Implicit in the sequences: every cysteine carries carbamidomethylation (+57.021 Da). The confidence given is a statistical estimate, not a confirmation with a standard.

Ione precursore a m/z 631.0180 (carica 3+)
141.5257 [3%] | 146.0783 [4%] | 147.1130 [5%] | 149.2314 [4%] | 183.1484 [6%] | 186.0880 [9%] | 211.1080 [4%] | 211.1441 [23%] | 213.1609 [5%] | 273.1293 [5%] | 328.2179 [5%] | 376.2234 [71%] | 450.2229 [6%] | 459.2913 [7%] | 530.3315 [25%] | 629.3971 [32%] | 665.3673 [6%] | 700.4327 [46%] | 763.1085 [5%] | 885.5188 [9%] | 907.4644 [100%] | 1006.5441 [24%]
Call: [Formyl]-SLLVHSAGGGVGQAVAQLAK (speculative)
Observed mass: 1890.032 Da
Fragment annotation:
141.5257 [3%] ? | 146.0783 [4%] ? | 147.1130 [5%] y1 | 149.2314 [4%] ? | 183.1484 [6%] ? | 186.0880 [9%] internal GQ | 211.1080 [4%] b2-H2O | 211.1441 [23%] ? | 213.1609 [5%] internal LV | 273.1293 [5%] ? | 328.2179 [5%] ? | 376.2234 [71%] ? | 450.2229 [6%] ? | 459.2913 [7%] y4 | 530.3315 [25%] y5 | 629.3971 [32%] y6 | 665.3673 [6%] b6 | 700.4327 [46%] y7 | 763.1085 [5%] ? | 885.5188 [9%] y9 | 907.4644 [100%] b10 | 1006.5441 [24%] b11

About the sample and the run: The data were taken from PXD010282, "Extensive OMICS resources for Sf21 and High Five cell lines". The study covers Spodoptera frugiperda and Trichoplusia ni. Recorded for this sample: strain: High Five; material: cells; extract: tryptic peptides, high pH reversed-phase prefractionated; method: MaxQuant Andromeda peak list, HCD FTMS. The digesting enzyme was trypsin. The software merged each recognised isotope cluster into one peak at charge 1.